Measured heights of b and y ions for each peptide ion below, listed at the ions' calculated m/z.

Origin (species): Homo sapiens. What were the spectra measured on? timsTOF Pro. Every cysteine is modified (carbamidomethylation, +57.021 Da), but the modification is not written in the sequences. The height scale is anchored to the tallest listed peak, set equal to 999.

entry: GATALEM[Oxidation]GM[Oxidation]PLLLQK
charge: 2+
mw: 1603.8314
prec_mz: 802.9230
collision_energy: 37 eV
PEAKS
275.171 [587] y2
301.151 [405] b4
388.255 [756] y3
414.235 [601] b5
501.340 [601] y4
543.277 [580] b6
690.313 [378] b7
711.476 [999] y6
747.334 [169] b8
894.370 [452] b9
915.533 [446] y8
1062.569 [324] y9
1104.506 [405] b11
1191.611 [297] y10
1330.675 [122] b13
END

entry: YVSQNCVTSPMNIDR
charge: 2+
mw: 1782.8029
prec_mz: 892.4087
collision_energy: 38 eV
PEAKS
263.139 [424] b2
290.146 [747] y2
403.230 [388] y3
478.230 [992] b4
517.273 [309] y4
592.273 [510] b5
648.313 [72] y5
745.366 [949] y6
752.303 [144] b6
832.398 [934] y7
851.372 [999] b7
933.446 [819] y8
952.419 [489] b8
1032.514 [381] y9
1039.451 [503] b9
1192.545 [359] y10
1306.588 [165] y11
1434.646 [72] y12
END

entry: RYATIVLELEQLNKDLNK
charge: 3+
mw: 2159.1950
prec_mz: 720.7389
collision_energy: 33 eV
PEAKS
374.240 [854] y3
489.267 [534] y4
492.257 [999] b4
530.313 [941] b9^2+
605.341 [252] b5
617.362 [446] y5
704.409 [485] b6
731.405 [543] y6
817.493 [815] b7
844.489 [543] y7
972.547 [514] y8
1059.620 [466] b9
1101.590 [475] y9
1188.662 [747] b10
1214.674 [708] y10
END

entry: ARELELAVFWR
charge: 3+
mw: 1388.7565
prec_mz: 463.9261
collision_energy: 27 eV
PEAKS
361.198 [469] y2
508.267 [999] y3
599.315 [331] b5
607.335 [510] y4
678.372 [344] y5
712.399 [441] b6
783.436 [365] b7
791.456 [400] y6
END

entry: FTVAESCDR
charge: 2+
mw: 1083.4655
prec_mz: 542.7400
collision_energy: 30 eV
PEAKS
249.123 [215] b2
290.146 [424] y2
348.192 [420] b3
419.229 [198] b4
450.177 [367] y3
537.209 [455] y4
548.271 [311] b5
666.251 [477] y5
737.288 [907] y6
836.357 [999] y7
937.404 [222] y8
END

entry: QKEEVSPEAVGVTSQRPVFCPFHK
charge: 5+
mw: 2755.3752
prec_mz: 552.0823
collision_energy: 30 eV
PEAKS
284.172 [542] y2
386.203 [317] b3
399.703 [597] b7^2+
431.240 [329] y3
515.246 [475] b4
528.293 [579] y4
614.314 [256] b5
658.340 [999] y10^2+
688.324 [426] y5
701.346 [384] b6
701.856 [524] y11^2+
752.380 [518] y12^2+
801.914 [621] y13^2+
830.425 [603] y14^2+
879.959 [719] y15^2+
915.478 [378] y16^2+
961.503 [292] b18^2+
979.999 [408] y17^2+
1031.513 [341] y8
END